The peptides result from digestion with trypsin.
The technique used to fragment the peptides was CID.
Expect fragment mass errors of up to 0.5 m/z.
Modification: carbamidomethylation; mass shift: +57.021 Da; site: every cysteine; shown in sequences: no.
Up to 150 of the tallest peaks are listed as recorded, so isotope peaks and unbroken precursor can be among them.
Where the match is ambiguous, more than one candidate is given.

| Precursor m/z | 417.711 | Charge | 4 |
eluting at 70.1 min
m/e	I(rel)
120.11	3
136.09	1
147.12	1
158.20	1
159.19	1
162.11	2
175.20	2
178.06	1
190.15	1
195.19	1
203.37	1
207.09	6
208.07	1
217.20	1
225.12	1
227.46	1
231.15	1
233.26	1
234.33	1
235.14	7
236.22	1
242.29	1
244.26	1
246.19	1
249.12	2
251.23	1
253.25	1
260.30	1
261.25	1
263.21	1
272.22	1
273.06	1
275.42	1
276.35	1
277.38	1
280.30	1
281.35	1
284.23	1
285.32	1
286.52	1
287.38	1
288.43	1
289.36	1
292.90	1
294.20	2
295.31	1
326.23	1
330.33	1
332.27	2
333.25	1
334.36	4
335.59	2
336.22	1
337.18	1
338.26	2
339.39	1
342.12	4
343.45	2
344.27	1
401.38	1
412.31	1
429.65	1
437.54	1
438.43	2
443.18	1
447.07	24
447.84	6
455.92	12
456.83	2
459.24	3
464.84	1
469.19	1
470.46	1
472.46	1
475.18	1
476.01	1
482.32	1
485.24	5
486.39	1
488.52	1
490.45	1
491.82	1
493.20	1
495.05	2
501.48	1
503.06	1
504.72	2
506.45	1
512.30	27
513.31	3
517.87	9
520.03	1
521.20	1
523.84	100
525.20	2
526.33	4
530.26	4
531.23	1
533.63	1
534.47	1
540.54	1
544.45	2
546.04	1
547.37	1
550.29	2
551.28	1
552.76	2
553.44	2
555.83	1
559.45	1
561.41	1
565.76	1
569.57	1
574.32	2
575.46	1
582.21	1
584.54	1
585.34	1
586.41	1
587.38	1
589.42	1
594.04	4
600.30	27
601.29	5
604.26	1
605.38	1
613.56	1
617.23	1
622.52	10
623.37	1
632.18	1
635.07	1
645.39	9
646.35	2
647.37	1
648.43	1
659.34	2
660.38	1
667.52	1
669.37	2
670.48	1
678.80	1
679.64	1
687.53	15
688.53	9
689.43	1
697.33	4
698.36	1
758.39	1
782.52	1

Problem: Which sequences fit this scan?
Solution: VGHMGYIQDHELIR
Confidence: 0.99

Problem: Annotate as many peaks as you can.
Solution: 334.36 (y5++), 447.07 (y7-H2O++ or y7-NH3++), 455.92 (y7++), 512.30 (y8++ or y4-H2O), 523.84 (y13+++), 530.26 (y4), 531.23 (y4 13C), 594.04 (y9++), 622.52 (y10++), 645.39 (b6), 646.35 (b6 13C)

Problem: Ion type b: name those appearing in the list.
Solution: b6.